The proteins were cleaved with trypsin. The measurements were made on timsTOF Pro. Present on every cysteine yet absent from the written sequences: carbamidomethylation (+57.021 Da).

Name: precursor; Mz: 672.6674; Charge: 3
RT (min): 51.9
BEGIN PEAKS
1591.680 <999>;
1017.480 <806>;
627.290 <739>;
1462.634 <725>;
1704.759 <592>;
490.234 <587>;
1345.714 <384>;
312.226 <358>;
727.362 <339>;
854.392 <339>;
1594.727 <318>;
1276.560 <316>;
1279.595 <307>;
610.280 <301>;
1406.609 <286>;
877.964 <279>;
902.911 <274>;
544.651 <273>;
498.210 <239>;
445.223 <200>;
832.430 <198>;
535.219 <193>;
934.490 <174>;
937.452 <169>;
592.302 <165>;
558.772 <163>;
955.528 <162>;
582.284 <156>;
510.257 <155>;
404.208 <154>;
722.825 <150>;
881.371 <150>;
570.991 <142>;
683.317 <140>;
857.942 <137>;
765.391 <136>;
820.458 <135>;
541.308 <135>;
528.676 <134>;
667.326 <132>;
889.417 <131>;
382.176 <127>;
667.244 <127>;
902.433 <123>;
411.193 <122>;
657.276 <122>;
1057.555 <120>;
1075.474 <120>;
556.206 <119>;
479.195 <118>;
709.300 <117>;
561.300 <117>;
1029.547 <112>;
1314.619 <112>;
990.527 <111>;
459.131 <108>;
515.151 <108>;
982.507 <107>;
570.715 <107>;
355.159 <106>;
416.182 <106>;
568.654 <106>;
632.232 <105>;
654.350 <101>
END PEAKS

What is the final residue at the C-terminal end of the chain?
Arginine, written R.

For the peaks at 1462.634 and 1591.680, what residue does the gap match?
The gap equals 129.046 and corresponds to glutamate (E), which has a residue mass of 129.043.

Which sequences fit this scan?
{"IVVLEGECVGAYVHSNNR": 0.99}

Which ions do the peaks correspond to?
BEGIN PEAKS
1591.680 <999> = y14;
1017.480 <806> = y9;
627.290 <739> = y5;
1462.634 <725> = y13;
1704.759 <592> = y15;
490.234 <587> = y4;
1345.714 <384> = ?;
312.226 <358> = b3;
727.362 <339> = ?;
854.392 <339> = ?;
1594.727 <318> = ?;
1276.560 <316> = y11;
1279.595 <307> = ?;
610.280 <301> = ?;
1406.609 <286> = ?;
877.964 <279> = ?;
902.911 <274> = ?;
544.651 <273> = ?;
498.210 <239> = ?;
445.223 <200> = ?;
832.430 <198> = ?;
535.219 <193> = ?;
934.490 <174> = ?;
937.452 <169> = ?;
592.302 <165> = ?;
558.772 <163> = y10++;
955.528 <162> = ?;
582.284 <156> = ?;
510.257 <155> = ?;
404.208 <154> = ?;
722.825 <150> = y13-H2O++;
881.371 <150> = ?;
570.991 <142> = ?;
683.317 <140> = ?;
857.942 <137> = ?;
765.391 <136> = ?;
820.458 <135> = ?;
541.308 <135> = ?;
528.676 <134> = ?;
667.326 <132> = ?;
889.417 <131> = y7;
382.176 <127> = ?;
667.244 <127> = ?;
902.433 <123> = ?;
411.193 <122> = ?;
657.276 <122> = ?;
1057.555 <120> = ?;
1075.474 <120> = ?;
556.206 <119> = ?;
479.195 <118> = ?;
709.300 <117> = ?;
561.300 <117> = ?;
1029.547 <112> = ?;
1314.619 <112> = ?;
990.527 <111> = ?;
459.131 <108> = ?;
515.151 <108> = ?;
982.507 <107> = ?;
570.715 <107> = ?;
355.159 <106> = ?;
416.182 <106> = ?;
568.654 <106> = ?;
632.232 <105> = ?;
654.350 <101> = ?
END PEAKS

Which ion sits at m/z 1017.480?
m/z 1017.480 = y9; the last 9 residues (GAYVHSNNR), charge 1+.

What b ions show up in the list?
b3.

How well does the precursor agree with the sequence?
A theoretical m/z of 672.6704 puts the error at -4.5 ppm.